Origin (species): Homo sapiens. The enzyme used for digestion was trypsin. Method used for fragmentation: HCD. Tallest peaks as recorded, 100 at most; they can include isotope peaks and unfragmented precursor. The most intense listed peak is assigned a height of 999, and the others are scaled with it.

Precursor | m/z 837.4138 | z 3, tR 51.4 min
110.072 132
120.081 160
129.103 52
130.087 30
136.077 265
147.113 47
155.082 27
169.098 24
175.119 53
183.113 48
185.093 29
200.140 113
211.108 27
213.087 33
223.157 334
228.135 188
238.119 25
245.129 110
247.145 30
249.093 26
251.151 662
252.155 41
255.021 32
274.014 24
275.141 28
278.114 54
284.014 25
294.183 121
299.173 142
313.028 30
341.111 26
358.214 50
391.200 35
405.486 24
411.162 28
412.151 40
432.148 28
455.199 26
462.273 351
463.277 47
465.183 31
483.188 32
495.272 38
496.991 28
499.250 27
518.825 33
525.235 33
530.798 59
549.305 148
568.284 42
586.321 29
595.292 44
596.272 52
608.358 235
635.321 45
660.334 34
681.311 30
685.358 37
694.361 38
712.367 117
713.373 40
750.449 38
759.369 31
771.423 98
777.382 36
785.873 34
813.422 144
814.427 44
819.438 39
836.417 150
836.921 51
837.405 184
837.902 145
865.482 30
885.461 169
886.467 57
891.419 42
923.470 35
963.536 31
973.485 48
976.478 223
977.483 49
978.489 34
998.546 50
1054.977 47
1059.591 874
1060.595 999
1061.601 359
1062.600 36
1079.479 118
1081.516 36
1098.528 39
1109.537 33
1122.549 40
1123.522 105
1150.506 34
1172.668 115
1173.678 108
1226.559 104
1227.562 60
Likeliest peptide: HLPFIYNLSSNTM(+15.99)YTYSPAFK (99%)
Mods: oxidation on M13 | Elemental formula: C118H168N26O33S | Precursor mass error: +8.3 ppm | Protein's organism: Homo sapiens | Order not shown by the fragments: H1-L2, P3-F4, S9-T12
Identified fragments: Imm-H (110.07), Imm-F (120.08), y1-H2O (129.10), y1-NH3 (130.09), Imm-Y (136.08), y1 (147.11), internal PA (169.10), y3++ (183.11), internal SP (185.09), internal NL-CO (200.14), a2 (223.16), internal NL (228.14), internal PF (245.13), internal TM(+15.99) (249.09), b2 (251.15), b2 M+1 (252.16), internal YN (278.11), y2 (294.18), internal LPF (358.21), internal IYN (391.20), y4 (462.27), y4 M+1 (463.28), b4 (495.27), y5 (549.31), b5 (608.36), b11-NH3++ (635.32), b12-H2O++ (685.36), b12++ (694.36), y6 (712.37), y6 M+1 (713.37), b13-NH3++ (759.37), b6 (771.42), y7 (813.42), y7 M+1 (814.43), p+++ (837.41), b7 (885.46), b7 M+1 (886.47), b15-NH3++ (891.42), y8 (976.48), y8 M+1 (977.48), y8 M+2 (978.49), b8 (998.55), y9 (1123.52)